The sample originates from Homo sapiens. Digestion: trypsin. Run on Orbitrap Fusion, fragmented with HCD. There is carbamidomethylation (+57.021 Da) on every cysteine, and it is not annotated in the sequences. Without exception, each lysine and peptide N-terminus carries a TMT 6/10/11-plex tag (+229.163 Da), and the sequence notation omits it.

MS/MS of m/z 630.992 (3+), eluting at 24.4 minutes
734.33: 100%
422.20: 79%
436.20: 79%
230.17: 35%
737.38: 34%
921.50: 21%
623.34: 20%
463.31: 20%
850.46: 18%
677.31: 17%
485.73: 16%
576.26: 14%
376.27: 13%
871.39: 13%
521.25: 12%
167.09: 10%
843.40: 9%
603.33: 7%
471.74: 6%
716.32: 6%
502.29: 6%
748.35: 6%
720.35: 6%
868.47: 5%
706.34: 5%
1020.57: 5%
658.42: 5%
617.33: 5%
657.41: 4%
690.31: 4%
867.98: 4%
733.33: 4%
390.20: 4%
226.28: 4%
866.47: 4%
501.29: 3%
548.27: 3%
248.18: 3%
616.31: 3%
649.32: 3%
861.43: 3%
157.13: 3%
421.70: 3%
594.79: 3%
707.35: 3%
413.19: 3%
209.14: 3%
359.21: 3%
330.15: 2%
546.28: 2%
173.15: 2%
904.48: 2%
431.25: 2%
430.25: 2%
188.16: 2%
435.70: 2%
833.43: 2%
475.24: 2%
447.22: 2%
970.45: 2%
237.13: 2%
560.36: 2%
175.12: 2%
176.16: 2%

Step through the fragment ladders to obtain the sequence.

The precursor at m/z 630.992, charge 3+, has a neutral mass of 1889.954 Da.

Start at 19.018 (water plus a proton) and follow the y series from the C-terminus:
y1 376.27: +357.25 = K(+229.16)
y2 463.31: +87.04 = S
y3 623.34: +160.03 = C(+57.02)
y4 737.38: +114.04 = N
y5 850.46: +113.08 = L/I
y6 921.50: +71.04 = A
y7 1020.57: +99.07 = V
Mass difference, last y ion to MH+: 870.39 = an unassigned stretch

The b series goes from the N-terminus, and its starting value is a proton (1.007):
b1 390.20: +389.19 = C(+57.02) with the terminal +229.16
b2 447.22: +57.02 = G
b3 576.26: +129.04 = E
b4 677.31: +101.05 = T
b5 734.33: +57.02 = G
b6 871.39: +137.06 = H
b7 970.45: +99.06 = V

The matched sequence, CGETGHVAINCSK, has a theoretical mass of 1889.949 Da. The steps do not tell L from I, so the letters chosen there are not shown by the ladders.

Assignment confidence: high
Peak labels:
* 209.14 = internal HV-CO
* 230.17 = whole tag
* 237.13 = internal HV
* 376.27 = y1
* 390.20 = b1
* 436.20 = b6++
* 447.22 = b2
* 463.31 = y2
* 485.73 = b7++
* 521.25 = b8++
* 548.27 = a3
* 576.26 = b3
* 623.34 = y3
* 649.32 = a4
* 677.31 = b4
* 706.34 = a5
* 716.32 = b5-H2O
* 720.35 = y4-NH3
* 734.33 = b5
* 737.38 = y4
* 833.43 = y5-NH3
* 843.40 = a6
* 850.46 = y5
* 871.39 = b6
* 904.48 = y6-NH3
* 921.50 = y6
* 970.45 = b7
* 1020.57 = y7